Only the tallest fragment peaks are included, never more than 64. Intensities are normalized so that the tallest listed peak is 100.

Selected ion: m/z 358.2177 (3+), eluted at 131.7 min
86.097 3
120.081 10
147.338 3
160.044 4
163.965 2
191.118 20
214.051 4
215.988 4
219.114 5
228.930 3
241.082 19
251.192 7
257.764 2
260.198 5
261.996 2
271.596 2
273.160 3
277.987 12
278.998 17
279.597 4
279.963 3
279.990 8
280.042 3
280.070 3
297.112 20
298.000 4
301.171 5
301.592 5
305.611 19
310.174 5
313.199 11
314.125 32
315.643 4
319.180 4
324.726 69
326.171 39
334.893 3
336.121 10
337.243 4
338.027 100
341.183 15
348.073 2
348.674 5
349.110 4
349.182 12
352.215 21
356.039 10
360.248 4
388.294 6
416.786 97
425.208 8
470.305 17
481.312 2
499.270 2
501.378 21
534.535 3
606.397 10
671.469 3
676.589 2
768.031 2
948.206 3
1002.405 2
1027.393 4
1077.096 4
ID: (pyro)-QLEAFLKKL [98%]
Modifications: cyclisation to pyroglutamate on the N-terminus; Calculated monoisotopic mass: 1071.6328 Da; Bonds covered: 6 of 8; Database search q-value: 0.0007; Protein: Thioredoxin, mitochondrial (TXN2, Q99757); Location: 156-164; Taxon: Homo sapiens
Fragment matches:
mz,ion
86.097,imm L/I
120.081,imm F
251.192,y4(2+)
260.198,y2
324.726,y5(2+)
326.171,a3
352.215,p-H2O(3+)
360.248,y6(2+)
388.294,y3
425.208,b4
481.312,y8(2+)
501.378,y4

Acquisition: The origin of the sample is Homo sapiens. Conditions of this sample: material: peripheral blood mononuclear cells; clinical group: acute myeloid leukemia; extract: HLA-bound peptides (immunoprecipitation). Measurement was carried out with no protease digestion. MS2 fragmentation method: CID.